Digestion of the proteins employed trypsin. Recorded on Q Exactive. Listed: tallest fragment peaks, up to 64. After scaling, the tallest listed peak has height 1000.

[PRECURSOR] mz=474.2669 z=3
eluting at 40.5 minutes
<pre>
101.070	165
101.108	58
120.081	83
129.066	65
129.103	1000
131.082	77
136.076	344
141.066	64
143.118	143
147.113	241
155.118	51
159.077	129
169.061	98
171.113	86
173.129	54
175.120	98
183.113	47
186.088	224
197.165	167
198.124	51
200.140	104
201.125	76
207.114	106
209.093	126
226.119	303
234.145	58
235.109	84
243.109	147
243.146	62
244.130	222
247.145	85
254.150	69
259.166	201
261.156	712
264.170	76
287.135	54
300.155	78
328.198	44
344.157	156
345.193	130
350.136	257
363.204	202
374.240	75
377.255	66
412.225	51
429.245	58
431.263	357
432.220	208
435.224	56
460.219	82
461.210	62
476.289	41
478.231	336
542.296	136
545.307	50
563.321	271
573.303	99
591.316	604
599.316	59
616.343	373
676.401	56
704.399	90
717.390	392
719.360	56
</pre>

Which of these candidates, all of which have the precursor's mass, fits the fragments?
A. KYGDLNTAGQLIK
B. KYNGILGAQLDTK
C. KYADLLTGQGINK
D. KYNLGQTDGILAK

Option C.

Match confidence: very strong
Fragment matches: y1 147.113 | y2 261.156 | y2^2+ 131.082 | y3 374.240 | y4 431.263 | y6 616.343 | y7 717.390 | b3 363.204 | b4 478.231 | b5 591.316 | b6 704.399 | y1-H2O 129.103 | y2-H2O 243.146 | y2-NH3 244.130 | y5-NH3 542.296 | y6-NH3 599.316 | b3-H2O 345.193 | b4-H2O 460.219 | b4-NH3 461.210 | b5-H2O 573.303 | a1 101.108 | a2 264.170 | a5 563.321 | a6 676.401 | int. TG-H2O 141.066 | int. GI-CO 143.118 | int. TG 159.077 | int. GI 171.113 | int. GQ 186.088 | int. YA-CO 207.114 | int. YA 235.109 | int. GQG 243.109 | int. TGQ 287.135 | int. ADL 300.155 | int. TGQG 344.157 | int. YAD 350.136 | Imm-Q 101.070 | Imm-Y 136.076